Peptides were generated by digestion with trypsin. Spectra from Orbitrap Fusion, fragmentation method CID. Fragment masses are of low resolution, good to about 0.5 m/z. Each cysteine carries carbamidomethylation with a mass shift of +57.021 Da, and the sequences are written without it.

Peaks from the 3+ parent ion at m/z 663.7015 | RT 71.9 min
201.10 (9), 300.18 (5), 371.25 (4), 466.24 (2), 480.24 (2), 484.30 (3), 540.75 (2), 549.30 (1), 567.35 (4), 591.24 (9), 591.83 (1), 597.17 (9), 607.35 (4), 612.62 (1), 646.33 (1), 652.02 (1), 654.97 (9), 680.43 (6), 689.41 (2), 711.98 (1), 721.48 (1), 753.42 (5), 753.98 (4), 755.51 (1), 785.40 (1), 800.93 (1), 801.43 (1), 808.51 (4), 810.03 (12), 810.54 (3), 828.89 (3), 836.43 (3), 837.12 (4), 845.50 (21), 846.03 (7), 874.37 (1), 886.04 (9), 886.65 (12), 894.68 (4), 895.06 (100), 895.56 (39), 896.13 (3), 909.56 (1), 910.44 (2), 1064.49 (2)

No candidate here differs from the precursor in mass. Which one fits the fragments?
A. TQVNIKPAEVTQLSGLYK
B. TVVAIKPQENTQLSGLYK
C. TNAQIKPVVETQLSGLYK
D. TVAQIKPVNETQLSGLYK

Answer: B (TVVAIKPQENTQLSGLYK).

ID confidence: confident, 99%
Interpreted peaks:
- 895.06: y16++
- 845.50: y15++
- 810.03: y14++
- 886.04: y16-H2O++
- 597.17: y16+++
- 591.24: b11++ or y16-H2O+++
- 201.10: b2+
- 680.43: y6+
- 300.18: b3+
- 753.42: y13++
- 567.35: y5+
- 371.25: b4+
- 808.51: y7+
- 484.30: b5+
- 836.43: y15-H2O++
- 480.24: y4+